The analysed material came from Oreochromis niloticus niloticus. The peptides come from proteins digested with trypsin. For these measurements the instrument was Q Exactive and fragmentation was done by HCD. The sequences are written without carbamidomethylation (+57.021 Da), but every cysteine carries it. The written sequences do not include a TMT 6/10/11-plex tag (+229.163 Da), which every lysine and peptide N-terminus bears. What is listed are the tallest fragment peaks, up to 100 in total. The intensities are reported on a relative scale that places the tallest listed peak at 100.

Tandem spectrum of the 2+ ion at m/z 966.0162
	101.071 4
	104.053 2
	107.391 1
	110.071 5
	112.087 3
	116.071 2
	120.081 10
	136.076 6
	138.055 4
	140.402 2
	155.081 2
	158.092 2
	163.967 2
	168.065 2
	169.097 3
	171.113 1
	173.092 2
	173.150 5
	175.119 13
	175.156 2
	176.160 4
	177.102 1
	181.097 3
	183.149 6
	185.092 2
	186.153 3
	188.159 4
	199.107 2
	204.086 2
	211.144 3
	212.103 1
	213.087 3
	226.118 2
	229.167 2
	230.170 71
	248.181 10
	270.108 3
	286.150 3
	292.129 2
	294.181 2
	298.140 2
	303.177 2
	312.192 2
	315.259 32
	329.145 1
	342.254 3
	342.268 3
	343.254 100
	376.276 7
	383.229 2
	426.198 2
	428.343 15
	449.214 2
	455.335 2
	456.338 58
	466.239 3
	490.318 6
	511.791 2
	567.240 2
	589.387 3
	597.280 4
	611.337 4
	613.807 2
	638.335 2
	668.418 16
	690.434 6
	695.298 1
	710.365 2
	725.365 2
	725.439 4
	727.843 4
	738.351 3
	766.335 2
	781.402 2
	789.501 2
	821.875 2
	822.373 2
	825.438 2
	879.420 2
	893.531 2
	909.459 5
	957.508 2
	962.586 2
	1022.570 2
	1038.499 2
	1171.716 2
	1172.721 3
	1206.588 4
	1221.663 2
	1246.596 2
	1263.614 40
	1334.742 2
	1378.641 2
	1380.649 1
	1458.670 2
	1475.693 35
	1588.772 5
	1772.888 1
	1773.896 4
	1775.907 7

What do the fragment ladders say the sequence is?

The neutral mass is 1930.018 Da for the 2+ precursor at m/z 966.0162.

Series: y; read from: C-terminus; start: water plus a proton (19.018):
y1 175.119: +156.101 = R
y2 303.177: +128.058 = Q
y3 466.239: +163.062 = Y
y4 597.280: +131.041 = M
y5 710.365: +113.085 = L/I
y6 781.402: +71.037 = A
y7 909.459: +128.057 = Q
y8 1038.499: +129.040 = E
y10 1206.588: +168.089 = a gap that could be A + P
y11 1263.614: +57.026 = G
y12 1378.641: +115.027 = D
y13 1475.693: +97.052 = P
y14 1588.772: +113.079 = L/I
MH+ minus the last y ion: 342.25 = L/I with the terminal +229.16

Reading the b ions from the N-terminus, with a proton (1.007) as the start:
b1 343.254: +342.247 = L/I with the terminal +229.16
b2 456.338: +113.084 = L/I
b4 668.418: +212.080 = a gap that could be D + P
b5 725.439: +57.021 = G
b7 893.531: +168.092 = a gap that could be A + P
b8 1022.570: +129.039 = E
b10 1221.663: +199.093 = a gap that could be A + Q
b11 1334.742: +113.079 = L/I

What the steps support is LLPDG<168.092>EQALMYQR; they leave the rest open. L stands for leucine or isoleucine, which have the same mass.

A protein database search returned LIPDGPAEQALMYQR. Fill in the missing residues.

- PA: calculated 168.090, observed 168.092
Peptide mass: 1930.019 Da (calculated).

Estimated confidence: 99%
Fragment matches: 343.254: b1+, 230.170: cleaved tag, 456.338: b2+, 1263.614: y11+, 1475.693: y13+, 315.259: a1+, 668.418: b4+, 428.343: a2+, 175.119: y1+, 183.149: internal-IP-CO, 136.076: Imm-Y, 909.459: y7+, 1588.772: y14+, 597.280: y4+, 725.439: b5+, 101.071: Imm-Q, 1206.588: y10+, 270.108: internal-PDG, 213.087: internal-PD, 169.097: internal-PA, 738.351: y13++, 466.239: y3+, 112.087: Imm-R-NH3, 211.144: internal-IP, 286.150: y2-NH3+, 781.402: y6+, 185.092: internal-PD-CO, 1458.670: y13-NH3+, 226.118: internal-GPA, 158.092: y1-NH3+, 303.177: y2+, 155.081: internal-GP, 893.531: b7+, 1246.596: y11-NH3+, 298.140: internal-PAE, 104.053: Imm-M, 1022.570: b8+, 567.240: internal-PDGPAE, 1038.499: y8+, 292.129: internal-YQ, 1334.742: b11+, 426.198: internal-PAEQ, 710.365: y5+, 449.214: y3-NH3+, 1221.663: b10+, 957.508: prec-NH3++, 1378.641: y12+, 329.145: internal-AEQ